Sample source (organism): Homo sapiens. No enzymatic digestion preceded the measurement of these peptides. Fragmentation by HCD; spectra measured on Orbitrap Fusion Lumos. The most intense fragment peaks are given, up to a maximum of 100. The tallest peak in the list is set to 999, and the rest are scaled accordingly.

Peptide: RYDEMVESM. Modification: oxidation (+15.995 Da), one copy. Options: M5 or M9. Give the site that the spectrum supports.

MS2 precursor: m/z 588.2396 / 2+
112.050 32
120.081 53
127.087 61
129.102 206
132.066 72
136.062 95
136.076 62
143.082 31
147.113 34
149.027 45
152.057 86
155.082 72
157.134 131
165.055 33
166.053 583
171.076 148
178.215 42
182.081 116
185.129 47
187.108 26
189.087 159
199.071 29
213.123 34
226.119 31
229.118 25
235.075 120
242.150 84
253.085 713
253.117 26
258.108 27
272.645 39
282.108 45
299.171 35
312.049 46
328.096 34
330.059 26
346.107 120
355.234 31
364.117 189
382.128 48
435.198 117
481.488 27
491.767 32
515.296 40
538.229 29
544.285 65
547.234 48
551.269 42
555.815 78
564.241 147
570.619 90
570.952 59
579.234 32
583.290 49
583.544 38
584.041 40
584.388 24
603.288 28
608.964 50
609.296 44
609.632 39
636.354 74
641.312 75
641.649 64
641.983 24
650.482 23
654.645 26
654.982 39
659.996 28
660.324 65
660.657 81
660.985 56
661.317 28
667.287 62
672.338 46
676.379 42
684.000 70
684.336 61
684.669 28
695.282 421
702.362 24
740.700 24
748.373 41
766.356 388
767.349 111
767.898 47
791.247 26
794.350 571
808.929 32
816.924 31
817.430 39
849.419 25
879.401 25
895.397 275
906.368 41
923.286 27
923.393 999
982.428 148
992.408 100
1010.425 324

Localized to M9: RYDEMVESM(+15.99). The modification must be on M9, not on M5, to fit y1 at 166.053, y2 at 253.085 and b7 at 923.393.

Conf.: confident
Identified fragments:
b7 923.393
y2 253.085
y1 166.053
b6 794.350
b5 695.282
a6 766.356
b8 1010.425
a7 895.397
y3-H2O 364.117
y2-CH4SO 189.087
a8 982.428
b4 564.241
y2-H2O 235.075
b3 435.198
b8-H2O 992.408
a5 667.287
imm. Y 136.076
y3 382.128
b7-NH3 906.368
prec-H2O++ 579.234
int. VE 229.118